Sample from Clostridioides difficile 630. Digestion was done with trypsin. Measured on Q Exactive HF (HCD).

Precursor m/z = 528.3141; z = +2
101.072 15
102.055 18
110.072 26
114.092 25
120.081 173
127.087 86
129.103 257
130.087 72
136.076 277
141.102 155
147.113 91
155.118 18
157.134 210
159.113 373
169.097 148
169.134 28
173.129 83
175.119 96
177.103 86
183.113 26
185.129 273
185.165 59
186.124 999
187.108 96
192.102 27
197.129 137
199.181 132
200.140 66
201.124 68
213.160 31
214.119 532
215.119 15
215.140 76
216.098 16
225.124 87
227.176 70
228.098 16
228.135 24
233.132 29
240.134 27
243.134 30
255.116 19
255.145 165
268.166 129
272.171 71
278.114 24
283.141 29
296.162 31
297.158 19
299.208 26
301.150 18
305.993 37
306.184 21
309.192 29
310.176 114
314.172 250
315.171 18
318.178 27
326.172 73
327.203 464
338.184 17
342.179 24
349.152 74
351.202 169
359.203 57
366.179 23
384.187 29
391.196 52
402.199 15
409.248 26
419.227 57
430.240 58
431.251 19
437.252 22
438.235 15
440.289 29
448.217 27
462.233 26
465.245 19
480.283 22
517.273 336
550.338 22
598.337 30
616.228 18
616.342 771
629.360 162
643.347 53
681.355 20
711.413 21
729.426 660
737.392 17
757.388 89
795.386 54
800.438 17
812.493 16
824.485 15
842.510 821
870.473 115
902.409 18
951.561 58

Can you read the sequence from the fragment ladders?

The uncharged mass of the precursor at m/z 528.3141 (2+) is 1054.614 Da.

We read the y series from the C-terminus, starting from water plus a proton (19.018):
y1 175.119: +156.101 = R
y2 272.171: +97.052 = P
y3 359.203: +87.032 = S
y4 430.240: +71.037 = A
y5 517.273: +87.033 = S
y6 616.342: +99.069 = V
y7 729.426: +113.084 = L/I
y8 842.510: +113.084 = L/I
Difference between MH+ and the last y ion: 213.11 = a gap (could be G + R, or N + V, in either order)

For the b series, read from the N-terminus and start from a proton (1.007):
b2 214.119: +213.112 = a gap (could be G + R, or N + V, in either order)
b3 327.203: +113.084 = L/I
b4 440.289: +113.086 = L/I

Putting the steps together: <213.112>LLVSASPR. This is not a full sequence. I and L are not distinguished.

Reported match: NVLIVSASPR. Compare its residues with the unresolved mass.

- NV: calculated 213.111, observed 213.112
Calculated mass 1054.613 Da; observed 1054.614 Da.

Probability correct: 0.99
Interpreted peaks:
- 175.12: y(1) +R
- 272.17: y(2) +P
- 359.20: y(3) +S
- 430.24: y(4) +A
- 517.27: y(5) +S
- 616.34: y(6) +V
- 729.43: y(7) +I
- 842.51: y(8) +L
- 214.12: b(2) +NV
- 327.20: b(3) +L
- 440.29: b(4) +I
- 255.15: y(2)-NH3
- 342.18: y(3)-NH3
- 598.34: y(6)-H2O
- 711.41: y(7)-H2O
- 309.19: b(3)-H2O
- 310.18: b(3)-NH3
- 186.12: a(2)
- 299.21: a(3)
- 159.11: int. VS-CO
- 169.10: int. VS-H2O
- 185.17: int. VL-CO
- 187.11: int. VS
- 199.18: int. LI-CO
- 213.16: int. VL
- 227.18: int. LI